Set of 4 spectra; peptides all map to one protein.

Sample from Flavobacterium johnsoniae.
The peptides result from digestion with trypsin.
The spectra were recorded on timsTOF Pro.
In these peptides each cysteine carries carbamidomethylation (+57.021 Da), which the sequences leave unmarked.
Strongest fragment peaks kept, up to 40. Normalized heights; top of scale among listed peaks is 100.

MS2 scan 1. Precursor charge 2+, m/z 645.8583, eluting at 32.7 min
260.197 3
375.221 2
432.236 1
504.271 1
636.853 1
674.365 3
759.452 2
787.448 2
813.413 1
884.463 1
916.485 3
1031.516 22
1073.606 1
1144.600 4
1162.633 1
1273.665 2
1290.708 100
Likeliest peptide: FAGRLEIEDLK
Conf.: confident
Competing matches: none
Peaks accounted for: y2 at 260.197, y3 at 375.221, b4 at 432.236, y4 at 504.271, p-H2O++ at 636.853, b6 at 674.365, a7 at 759.452, b7 at 787.448, b8 at 916.485, b9 at 1031.516, b10 at 1144.600, p at 1290.708

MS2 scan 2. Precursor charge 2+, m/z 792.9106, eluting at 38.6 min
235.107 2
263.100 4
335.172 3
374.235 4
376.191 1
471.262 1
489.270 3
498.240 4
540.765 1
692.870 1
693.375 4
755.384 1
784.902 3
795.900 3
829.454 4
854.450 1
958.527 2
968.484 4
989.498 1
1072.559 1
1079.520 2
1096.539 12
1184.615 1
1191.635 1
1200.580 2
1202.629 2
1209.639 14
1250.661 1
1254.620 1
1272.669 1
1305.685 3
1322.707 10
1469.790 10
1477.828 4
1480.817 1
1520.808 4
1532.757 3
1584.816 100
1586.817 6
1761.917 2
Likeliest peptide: DFILQNDKLYGMK
Conf.: confident
Competing matches: none
Peaks accounted for: a2 at 235.107, b2 at 263.100, y3 at 335.172, b3 at 376.191, b4-H2O at 471.262, b4 at 489.270, y4 at 498.240, y7 at 854.450, y8 at 968.484, y9-NH3 at 1079.520, y9 at 1096.539, y10-H2O at 1191.635, y10 at 1209.639, b10 at 1250.661, y11-NH3 at 1305.685, y11 at 1322.707, y12 at 1469.790, p at 1584.816

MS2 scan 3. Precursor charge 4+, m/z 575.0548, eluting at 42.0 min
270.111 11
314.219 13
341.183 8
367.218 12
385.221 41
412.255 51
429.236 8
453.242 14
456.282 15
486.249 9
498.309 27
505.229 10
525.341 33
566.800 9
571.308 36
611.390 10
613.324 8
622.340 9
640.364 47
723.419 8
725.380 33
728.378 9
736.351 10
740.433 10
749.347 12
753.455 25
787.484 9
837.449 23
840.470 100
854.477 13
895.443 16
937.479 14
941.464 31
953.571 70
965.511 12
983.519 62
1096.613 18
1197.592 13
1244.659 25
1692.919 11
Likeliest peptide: VKVEDPGDTLFLEDQLIHTK
Conf.: confident
Competing matches: none
Peaks accounted for: internal DPG at 270.111, y3 at 385.221, b4 at 456.282, y4 at 498.309, internal FLED at 505.229, b5 at 571.308, y5 at 611.390, y10-H2O++ at 613.324, y10++ at 622.340, b7 at 725.380, y7-NH3 at 837.449, y7 at 854.477, b9 at 941.464, y8-H2O at 965.511, y8 at 983.519, y9 at 1096.613

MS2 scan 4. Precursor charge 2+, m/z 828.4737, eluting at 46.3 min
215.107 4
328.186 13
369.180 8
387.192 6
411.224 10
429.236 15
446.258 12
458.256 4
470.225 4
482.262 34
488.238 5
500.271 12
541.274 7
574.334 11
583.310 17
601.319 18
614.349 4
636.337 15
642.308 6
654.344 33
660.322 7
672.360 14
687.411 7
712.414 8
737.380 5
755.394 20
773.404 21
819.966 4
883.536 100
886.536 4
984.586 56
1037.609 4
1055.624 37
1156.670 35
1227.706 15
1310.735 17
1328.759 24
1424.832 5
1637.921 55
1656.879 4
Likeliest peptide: DVITATATPVLQGITR
Conf.: confident
Competing matches: none
Peaks accounted for: b3 at 328.186, b4-H2O at 411.224, b4 at 429.236, b5-H2O at 482.262, b5 at 500.271, y5 at 574.334, b6-H2O at 583.310, b6 at 601.319, y12++ at 614.349, b7-H2O at 654.344, b7 at 672.360, y6 at 687.411, y14-H2O++ at 712.414, b8-H2O at 755.394, b8 at 773.404, p-NH3++ at 819.966, y8 at 883.536, y9 at 984.586, y10-H2O at 1037.609, y10 at 1055.624, y11 at 1156.670, y12 at 1227.706, y13-H2O at 1310.735, y13 at 1328.759, y14-NH3 at 1424.832

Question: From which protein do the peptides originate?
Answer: DNA-directed RNA polymerase subunit beta' (rpoC, A5FIJ4).

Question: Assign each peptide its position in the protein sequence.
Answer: FAGRLEIEDLK (969-979), VKVEDPGDTLFLEDQLIHTK (1270-1289), DFILQNDKLYGMK (1290-1302), DVITATATPVLQGITR (1343-1358).

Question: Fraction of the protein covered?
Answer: 60 of its 1436 residues (4%).